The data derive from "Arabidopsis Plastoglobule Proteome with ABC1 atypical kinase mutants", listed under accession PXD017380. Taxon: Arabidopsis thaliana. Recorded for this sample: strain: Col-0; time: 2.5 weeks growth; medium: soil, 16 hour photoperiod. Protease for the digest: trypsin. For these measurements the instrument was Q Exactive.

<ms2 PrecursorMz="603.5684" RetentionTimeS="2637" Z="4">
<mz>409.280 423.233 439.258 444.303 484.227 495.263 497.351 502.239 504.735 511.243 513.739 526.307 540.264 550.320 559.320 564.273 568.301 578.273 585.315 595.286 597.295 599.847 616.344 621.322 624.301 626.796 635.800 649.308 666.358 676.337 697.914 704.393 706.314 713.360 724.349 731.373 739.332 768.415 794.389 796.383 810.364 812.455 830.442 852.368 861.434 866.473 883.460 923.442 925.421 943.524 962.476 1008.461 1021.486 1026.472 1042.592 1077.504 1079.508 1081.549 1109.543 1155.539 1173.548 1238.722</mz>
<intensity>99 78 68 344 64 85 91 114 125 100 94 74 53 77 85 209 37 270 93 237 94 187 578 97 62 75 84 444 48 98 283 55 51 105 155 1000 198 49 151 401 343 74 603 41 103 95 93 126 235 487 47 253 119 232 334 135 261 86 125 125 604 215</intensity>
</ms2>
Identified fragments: y5+ = 559.320; y6+ = 616.344; y7+ = 731.373; y8+ = 830.442; y9+ = 943.524; y10+ = 1042.592; y12+ = 1238.722; b4+ = 502.239; b5+ = 649.308; b6+ = 796.383; b7+ = 925.421; b8+ = 1026.472; b8++ = 513.739; b9+ = 1173.548; b10++ = 635.800; y7-H2O+ = 713.360; b4-H2O+ = 484.227; b5-CH4SO+ = 585.315; b8-CH4SO+ = 962.476; b8-H2O+ = 1008.461; b8-H2O++ = 504.735; b9-CH4SO+ = 1109.543; b9-H2O+ = 1155.539; b9-H2O++ = 578.273; b10-H2O++ = 626.796; b11-H2O++ = 676.337; a5+ = 621.322; int. PVVL = 409.280
Candidate peptides:
1. RM[Oxidation]PTFFETFPVVLVDGDGIVR - 0.99
Modified residues: oxidation on M2
Chemical formula: C111H171N27O31S
Monoisotopic mass: 2410.2355 Da
Precursor mass error: +3.7 ppm
Intensity explained: 62%
Backbone bonds with an ion: 13 of 20
From protein: Photosystem II CP47 reaction center protein (psbB, P56777)
Position in protein: 358-378
Measured neutral mass: 2410.244 Da
Order not fixed by the main ion series: R1-T4, D17-R21